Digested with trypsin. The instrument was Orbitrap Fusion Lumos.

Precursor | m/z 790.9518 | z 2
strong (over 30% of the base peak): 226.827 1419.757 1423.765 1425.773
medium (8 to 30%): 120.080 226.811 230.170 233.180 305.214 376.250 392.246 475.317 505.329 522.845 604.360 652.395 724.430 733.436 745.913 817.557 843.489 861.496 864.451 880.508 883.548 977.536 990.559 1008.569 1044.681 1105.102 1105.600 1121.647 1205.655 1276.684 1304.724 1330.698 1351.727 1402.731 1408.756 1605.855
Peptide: (tmtpro)-AVEIGSFLLGRD
Assignment confidence: 99%
Cleavages seen: 8 of 11; Order not fixed by the main ion series: G5-S6, L9-R11
Explained peaks:
120.080 → imm F
305.214 → intact tag
376.250 → b_1
475.317 → b_2
604.360 → b_3
724.430 → b_11++
843.489 → b_6-H2O
861.496 → b_6
864.451 → y_8
977.536 → y_9
990.559 → b_7-H2O
1008.569 → b_7
1121.647 → b_8
1205.655 → y_11